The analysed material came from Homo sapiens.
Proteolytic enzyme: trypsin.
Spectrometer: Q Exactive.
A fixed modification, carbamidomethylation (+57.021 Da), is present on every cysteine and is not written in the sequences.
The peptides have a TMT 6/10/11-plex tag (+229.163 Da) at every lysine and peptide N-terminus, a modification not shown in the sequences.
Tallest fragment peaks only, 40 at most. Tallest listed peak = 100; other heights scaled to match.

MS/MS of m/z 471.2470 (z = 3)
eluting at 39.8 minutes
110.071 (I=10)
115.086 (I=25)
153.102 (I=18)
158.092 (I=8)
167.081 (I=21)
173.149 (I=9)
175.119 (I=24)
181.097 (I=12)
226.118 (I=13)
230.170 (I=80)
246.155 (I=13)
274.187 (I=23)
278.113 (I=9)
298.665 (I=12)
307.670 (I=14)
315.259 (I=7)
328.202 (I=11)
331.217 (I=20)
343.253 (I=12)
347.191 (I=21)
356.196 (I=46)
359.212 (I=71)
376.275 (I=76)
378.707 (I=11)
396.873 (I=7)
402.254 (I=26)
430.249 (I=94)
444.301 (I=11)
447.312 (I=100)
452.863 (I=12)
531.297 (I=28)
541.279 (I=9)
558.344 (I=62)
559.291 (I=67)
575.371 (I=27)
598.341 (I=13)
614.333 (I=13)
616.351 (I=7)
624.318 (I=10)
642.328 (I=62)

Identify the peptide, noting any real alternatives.
EAET[Phospho]PQAK (99%)

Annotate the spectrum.
447.31: y2, 430.25: b2, 230.17: intact tag, 376.28: y1, 359.21: b1, 559.29: b3, 642.33: b4-H3PO4, 558.34: y3-NH3, 531.30: a3, 575.37: y3, 402.25: a2, 331.22: a1, 226.12: int. PQ, 328.20: y4-NH3++, 541.28: b3-H2O

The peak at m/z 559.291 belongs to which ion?
At m/z 559.291: b3, corresponding to the first 3 residues (EAE), charge 1+.

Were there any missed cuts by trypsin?
None present.